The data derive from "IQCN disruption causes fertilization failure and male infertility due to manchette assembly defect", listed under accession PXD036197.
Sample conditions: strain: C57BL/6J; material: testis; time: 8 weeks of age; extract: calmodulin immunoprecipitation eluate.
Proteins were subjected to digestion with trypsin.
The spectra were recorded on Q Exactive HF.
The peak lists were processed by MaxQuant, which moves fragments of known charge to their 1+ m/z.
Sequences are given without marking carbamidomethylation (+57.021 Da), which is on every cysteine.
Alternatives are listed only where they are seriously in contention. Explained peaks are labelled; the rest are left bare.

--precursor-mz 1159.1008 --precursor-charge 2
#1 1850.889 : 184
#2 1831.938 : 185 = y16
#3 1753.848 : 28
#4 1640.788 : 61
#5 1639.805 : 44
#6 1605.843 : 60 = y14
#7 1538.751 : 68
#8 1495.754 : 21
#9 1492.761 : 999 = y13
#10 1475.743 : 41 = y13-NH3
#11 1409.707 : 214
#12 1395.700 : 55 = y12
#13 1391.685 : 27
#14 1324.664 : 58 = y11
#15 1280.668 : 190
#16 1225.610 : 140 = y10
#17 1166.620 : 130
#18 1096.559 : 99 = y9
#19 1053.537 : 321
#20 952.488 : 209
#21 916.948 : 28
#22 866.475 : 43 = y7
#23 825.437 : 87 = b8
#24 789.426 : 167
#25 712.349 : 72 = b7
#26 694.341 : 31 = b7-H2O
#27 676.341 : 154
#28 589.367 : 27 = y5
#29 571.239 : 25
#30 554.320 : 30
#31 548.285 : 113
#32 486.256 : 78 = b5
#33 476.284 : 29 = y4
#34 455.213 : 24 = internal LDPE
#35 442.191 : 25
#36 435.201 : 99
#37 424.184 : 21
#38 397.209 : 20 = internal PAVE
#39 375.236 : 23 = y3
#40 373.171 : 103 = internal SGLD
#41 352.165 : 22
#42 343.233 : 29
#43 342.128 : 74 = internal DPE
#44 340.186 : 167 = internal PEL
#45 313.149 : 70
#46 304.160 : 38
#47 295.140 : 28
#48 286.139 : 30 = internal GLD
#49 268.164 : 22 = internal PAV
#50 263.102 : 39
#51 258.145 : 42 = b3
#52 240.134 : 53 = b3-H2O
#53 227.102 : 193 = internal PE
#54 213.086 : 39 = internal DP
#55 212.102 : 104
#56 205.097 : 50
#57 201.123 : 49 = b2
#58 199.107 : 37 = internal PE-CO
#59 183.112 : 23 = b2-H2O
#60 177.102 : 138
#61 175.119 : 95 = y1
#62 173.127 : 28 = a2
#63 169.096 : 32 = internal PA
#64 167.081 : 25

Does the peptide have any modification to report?
No, nothing to report.

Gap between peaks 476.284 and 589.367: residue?
The residue matching the gap of 113.083 is leucine or isoleucine (L/I), residue mass 113.084.

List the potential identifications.
#1 LSGLDPELPAVETENYLTSLR (prob. 99%)